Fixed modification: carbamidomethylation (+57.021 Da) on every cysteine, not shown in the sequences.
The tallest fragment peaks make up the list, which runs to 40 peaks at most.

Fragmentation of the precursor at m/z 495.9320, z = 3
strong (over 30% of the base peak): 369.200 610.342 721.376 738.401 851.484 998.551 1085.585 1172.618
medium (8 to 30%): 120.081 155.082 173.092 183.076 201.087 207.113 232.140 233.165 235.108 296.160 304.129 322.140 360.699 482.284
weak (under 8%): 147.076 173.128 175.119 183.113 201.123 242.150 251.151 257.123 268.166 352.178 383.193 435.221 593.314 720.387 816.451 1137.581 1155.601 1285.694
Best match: EALSSFIQQIHGR
Estimated confidence: 0.99
Modifications: none; Formula: C65H104N20O20; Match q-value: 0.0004; Neutral mass: 1484.774 Da
Peak annotations: 120.081 = immonium F; 173.092 = a2; 173.128 = internal LS-CO; 175.119 = y1; 183.076 = b2-H2O; 183.113 = internal LS-H2O; 201.087 = b2; 201.123 = internal LS; 207.113 = internal SF-CO; 232.140 = y2; 235.108 = internal SF; 242.150 = internal IQ; 251.151 = internal IH; 257.123 = internal QQ; 296.160 = b3-H2O; 304.129 = internal SSF-H2O; 322.140 = internal SSF; 369.200 = y3; 383.193 = b4-H2O; 435.221 = internal LSSF; 482.284 = y4; 593.314 = y5-NH3; 610.342 = y5; 721.376 = y6-NH3; 738.401 = y6; 851.484 = y7; 998.551 = y8; 1085.585 = y9; 1155.601 = y10-NH3; 1172.618 = y10; 1285.694 = y11

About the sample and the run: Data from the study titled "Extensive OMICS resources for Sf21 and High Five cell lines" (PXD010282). Species in the dataset: Spodoptera frugiperda and Trichoplusia ni. Sample conditions: strain: High Five; material: cells; extract: tryptic peptides, high pH reversed-phase prefractionated; method: MaxQuant Andromeda peak list, HCD FTMS. The protease used was trypsin. Charge deconvolution was applied to those fragments whose charge was readable.